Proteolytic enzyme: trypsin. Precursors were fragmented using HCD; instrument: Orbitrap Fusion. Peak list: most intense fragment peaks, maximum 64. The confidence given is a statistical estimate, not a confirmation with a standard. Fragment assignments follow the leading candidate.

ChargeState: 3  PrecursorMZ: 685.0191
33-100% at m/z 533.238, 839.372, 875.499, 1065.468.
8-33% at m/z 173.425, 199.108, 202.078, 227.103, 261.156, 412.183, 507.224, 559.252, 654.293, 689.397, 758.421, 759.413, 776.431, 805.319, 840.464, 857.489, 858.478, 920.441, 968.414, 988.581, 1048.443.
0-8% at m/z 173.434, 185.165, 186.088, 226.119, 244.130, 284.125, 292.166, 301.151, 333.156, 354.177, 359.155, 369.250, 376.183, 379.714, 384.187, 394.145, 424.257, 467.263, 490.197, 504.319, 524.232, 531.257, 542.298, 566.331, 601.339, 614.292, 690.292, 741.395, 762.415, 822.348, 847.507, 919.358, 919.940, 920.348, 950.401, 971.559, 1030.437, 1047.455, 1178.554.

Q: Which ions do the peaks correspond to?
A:
* 261.156 = y2 +NK
* 376.183 = y3 +D
* 507.224 = y4 +M
* 654.293 = y5 +F
* 839.372 = y7 +GQ
* 968.414 = y8 +E
* 1065.468 = y9 +P
* 533.238 = y9^2+
* 1178.554 = y10 +I
* 292.166 = b2 +YK
* 504.319 = b4 +VL
* 689.397 = b6 +NA
* 776.431 = b7 +S
* 875.499 = b8 +V
* 988.581 = b9 +I
* 244.130 = y2-17
* 359.155 = y3-17
* 490.197 = y4-17
* 822.348 = y7-17
* 950.401 = y8-18
* 1047.455 = y9-18
* 1048.443 = y9-17
* 524.232 = y9-18^2+
* 601.339 = b5-17
* 758.421 = b7-18
* 379.714 = b7-18^2+
* 857.489 = b8-18
* 858.478 = b8-17
* 971.559 = b9-17
* 847.507 = a8
* 186.088 = int. NA
* 199.108 = int. PE-28
* 227.103 = int. PE
* 284.125 = int. PEG
* 333.156 = int. GQF
* 394.145 = int. FMD
* 412.183 = int. PEGQ
* 559.252 = int. PEGQF
* 690.292 = int. PEGQFM

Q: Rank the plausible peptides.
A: YKVLNASVIPEGQFMDNK [99%]

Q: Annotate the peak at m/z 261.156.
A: m/z 261.156 = y2; the last 2 residues (NK), charge 1+.

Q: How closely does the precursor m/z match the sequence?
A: Since the calculated m/z is 685.0189, the error works out to +0.2 ppm.